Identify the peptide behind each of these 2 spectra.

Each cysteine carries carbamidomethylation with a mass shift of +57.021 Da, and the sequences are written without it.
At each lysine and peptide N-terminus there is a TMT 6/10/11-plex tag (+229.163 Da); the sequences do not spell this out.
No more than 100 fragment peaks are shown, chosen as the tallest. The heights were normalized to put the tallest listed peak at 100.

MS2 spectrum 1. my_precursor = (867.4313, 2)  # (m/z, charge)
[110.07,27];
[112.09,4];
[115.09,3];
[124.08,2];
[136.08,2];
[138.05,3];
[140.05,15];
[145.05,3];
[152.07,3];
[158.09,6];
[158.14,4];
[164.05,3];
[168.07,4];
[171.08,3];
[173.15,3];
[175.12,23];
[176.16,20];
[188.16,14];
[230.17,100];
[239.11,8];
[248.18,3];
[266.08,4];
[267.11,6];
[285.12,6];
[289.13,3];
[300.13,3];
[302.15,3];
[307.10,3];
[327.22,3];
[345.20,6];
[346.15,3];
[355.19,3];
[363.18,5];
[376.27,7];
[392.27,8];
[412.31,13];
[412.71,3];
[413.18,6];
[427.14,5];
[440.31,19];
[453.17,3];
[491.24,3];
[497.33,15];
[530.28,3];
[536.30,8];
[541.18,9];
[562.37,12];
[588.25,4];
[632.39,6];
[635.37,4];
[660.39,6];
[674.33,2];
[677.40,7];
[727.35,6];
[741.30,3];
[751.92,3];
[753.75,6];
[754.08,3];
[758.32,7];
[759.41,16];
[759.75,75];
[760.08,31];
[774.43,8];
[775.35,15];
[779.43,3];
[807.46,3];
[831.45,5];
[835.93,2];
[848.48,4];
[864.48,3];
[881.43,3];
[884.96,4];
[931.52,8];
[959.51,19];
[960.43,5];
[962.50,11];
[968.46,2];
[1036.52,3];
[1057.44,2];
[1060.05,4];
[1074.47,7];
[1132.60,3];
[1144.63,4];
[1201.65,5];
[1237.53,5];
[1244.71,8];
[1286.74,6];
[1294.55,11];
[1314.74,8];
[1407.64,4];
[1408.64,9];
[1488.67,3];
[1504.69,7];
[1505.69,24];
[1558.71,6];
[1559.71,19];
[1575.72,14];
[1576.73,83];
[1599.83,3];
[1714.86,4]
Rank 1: PLGYNGQP[+15.9949]GNQGMR 99%
Precursor error: -2.2 ppm
Fragment annotation:
whole tag 230.17
y1+ 175.12
b7+ 959.51
b2+ 440.31
y7+ 775.35
b3+ 497.33
a2+ 412.31
y12+ 1294.55
a7+ 931.52
b5+ 774.43
y10+ 1074.47
y7-NH3+ 758.32
b4+ 660.39
int. NGQP[+15.9949] 413.18
a4+ 632.39
y1-NH3+ 158.09
int. P[+15.9949]GN 285.12
y9+ 960.43
y3+ 363.18
b6+ 831.45
y11+ 1237.53
y13+ 1407.64
imm. R-NH3 112.09
y5-NH3+ 588.25
y2-NH3+ 289.13
y4+ 491.24
b1+ 327.22
y3-NH3+ 346.15
int. NGQ 300.13
imm. Y 136.08
y10-NH3+ 1057.44

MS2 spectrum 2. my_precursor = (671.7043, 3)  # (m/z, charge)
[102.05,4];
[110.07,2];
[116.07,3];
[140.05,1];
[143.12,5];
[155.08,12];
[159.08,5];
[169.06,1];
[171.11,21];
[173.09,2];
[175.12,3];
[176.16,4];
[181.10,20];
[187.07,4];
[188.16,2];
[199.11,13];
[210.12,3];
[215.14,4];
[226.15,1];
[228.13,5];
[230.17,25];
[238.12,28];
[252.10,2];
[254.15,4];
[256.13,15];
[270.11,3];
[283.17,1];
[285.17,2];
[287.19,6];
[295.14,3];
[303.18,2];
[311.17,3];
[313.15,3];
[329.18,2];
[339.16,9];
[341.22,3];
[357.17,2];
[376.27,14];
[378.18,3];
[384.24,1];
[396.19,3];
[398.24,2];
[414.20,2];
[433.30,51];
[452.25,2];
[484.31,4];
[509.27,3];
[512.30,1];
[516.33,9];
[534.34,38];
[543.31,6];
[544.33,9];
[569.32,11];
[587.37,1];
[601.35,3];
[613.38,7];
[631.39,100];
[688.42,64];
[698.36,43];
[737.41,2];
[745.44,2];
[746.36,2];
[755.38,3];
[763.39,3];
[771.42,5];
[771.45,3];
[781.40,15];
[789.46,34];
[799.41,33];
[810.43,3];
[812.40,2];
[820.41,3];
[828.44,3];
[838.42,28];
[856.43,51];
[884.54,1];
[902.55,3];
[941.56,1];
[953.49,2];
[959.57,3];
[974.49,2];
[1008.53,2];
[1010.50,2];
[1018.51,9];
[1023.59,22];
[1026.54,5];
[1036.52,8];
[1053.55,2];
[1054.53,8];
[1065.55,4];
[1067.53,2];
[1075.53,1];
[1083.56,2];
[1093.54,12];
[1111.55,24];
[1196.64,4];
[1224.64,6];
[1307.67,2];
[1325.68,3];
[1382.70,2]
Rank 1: GPQGETGPTGLTGPTGK 99%
Precursor error: -1.7 ppm | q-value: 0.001
Fragment annotation:
y4+ 631.39
y5+ 688.42
y2+ 433.30
b7+ 856.43
b5+ 698.36
y3+ 534.34
y6+ 789.46
b6+ 799.41
int. TGP-H2O 238.12
b7-H2O+ 838.42
whole tag 230.17
b10+ 1111.55
int. GL 171.11
int. PT-H2O 181.10
int. TGP 256.13
b6-H2O+ 781.40
y1+ 376.27
int. PT 199.11
b10-H2O+ 1093.54
int. GP 155.08
b4+ 569.32
y3-H2O+ 516.33
b9-H2O+ 1036.52
b9+ 1054.53
y4-H2O+ 613.38
b11+ 1224.64
b1+ 287.19
a9+ 1026.54
int. GL-CO 143.12
int. TG 159.08
a6+ 771.42
a11+ 1196.64
int. GE 187.07
int. LT 215.14
imm. E 102.05
a3+ 484.31
int. GPTG 313.15
b12+ 1325.68
y6-H2O+ 771.45
y8+ 959.57
y7+ 902.55
a7+ 828.44
a10+ 1083.56
b8+ 953.49
b13+ 1382.70
b12-H2O+ 1307.67
int. GLTG 329.18
int. TGPT 357.17
y8-H2O+ 941.56
b3+ 512.30
b2+ 384.24
int. GE-H2O 169.06
y7-H2O+ 884.54

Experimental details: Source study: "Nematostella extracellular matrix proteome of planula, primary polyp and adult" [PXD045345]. Derived from Nematostella vectensis. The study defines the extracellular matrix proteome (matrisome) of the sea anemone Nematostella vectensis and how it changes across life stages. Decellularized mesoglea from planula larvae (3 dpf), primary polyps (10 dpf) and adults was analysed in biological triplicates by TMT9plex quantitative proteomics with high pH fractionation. The protein sample was treated with trypsin for digestion. The data come from Q Exactive.